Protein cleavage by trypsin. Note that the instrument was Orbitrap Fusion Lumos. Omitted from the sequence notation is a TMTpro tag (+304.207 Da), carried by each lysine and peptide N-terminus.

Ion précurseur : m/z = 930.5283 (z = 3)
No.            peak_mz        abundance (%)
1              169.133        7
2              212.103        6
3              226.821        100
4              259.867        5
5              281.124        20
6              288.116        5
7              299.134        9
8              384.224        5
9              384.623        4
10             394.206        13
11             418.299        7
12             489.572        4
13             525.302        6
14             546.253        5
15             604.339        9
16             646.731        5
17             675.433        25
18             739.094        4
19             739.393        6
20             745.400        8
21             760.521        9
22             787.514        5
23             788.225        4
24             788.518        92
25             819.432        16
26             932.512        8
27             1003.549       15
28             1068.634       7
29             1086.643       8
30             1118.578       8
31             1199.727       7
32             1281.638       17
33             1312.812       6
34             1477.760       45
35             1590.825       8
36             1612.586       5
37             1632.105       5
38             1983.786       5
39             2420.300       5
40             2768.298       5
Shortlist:
* IVTGIPGGSILPVYDALSQSTQIR | 0.99
Formula: C119[13C]7H210N30[15N]2O38
Calculated monoisotopic mass: 2788.5659 Da
Bonds covered: 12 of 23
Order not shown by the fragments: V2-G4, P6-S9, P12-V13, S18-Q19, S20-R24
Labelled peaks:
- 212.10: internal PGG
- 299.13: internal PGGS
- 418.30: b1
- 525.30: internal PGGSIL
- 546.25: internal PVYDA
- 604.34: y5
- 675.43: b4
- 760.52: a5
- 788.52: b5
- 819.43: y7
- 932.51: y8
- 1003.55: y9
- 1068.63: b9-H2O
- 1086.64: b9
- 1118.58: y10
- 1199.73: b10
- 1281.64: y11
- 1312.81: b11
- 1477.76: y13